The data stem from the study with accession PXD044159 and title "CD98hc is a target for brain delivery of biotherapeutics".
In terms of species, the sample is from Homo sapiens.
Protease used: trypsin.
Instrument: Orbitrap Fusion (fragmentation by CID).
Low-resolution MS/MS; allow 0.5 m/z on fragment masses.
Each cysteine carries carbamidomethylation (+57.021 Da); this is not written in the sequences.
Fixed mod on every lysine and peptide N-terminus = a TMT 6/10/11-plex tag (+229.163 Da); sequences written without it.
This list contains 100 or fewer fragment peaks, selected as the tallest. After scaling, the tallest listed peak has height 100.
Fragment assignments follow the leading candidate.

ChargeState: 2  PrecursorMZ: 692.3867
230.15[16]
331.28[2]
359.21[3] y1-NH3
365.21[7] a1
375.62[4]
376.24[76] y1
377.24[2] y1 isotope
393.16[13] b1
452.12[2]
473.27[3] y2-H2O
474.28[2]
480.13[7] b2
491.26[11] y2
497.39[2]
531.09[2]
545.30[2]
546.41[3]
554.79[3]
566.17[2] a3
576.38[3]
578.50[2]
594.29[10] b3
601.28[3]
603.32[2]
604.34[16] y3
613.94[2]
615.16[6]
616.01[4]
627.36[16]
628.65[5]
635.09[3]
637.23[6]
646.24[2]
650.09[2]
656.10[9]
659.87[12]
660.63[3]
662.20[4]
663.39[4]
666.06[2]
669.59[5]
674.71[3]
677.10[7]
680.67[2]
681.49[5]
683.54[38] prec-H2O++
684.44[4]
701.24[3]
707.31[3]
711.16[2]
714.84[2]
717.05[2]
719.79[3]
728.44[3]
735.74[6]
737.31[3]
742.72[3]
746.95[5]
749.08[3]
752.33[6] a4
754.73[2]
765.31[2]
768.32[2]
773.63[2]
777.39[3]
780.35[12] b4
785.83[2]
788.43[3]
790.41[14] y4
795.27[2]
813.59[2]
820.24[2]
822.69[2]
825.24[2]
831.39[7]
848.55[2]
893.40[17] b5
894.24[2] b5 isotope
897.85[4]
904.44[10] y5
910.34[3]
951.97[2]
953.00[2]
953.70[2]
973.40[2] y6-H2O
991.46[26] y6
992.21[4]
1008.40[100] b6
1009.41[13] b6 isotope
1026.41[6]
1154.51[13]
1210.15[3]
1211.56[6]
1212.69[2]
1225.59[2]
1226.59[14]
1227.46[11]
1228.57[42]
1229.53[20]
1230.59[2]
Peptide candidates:
1) YSNWLDK - very strong, 99%
Modifications: only the fixed ones; Formula: C59[13C]8H100N12[15N]2O17; Calculated mass: 1382.7600 Da; Precursor mass error: -0.8 ppm; Bond coverage: 6 of 6; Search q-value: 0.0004; Protein: ATP-dependent translocase ABCB1 (ABCB1, P08183); Protein positions: 42-48; Observed mass: 1382.759 Da; Order not fixed by the main ion series: none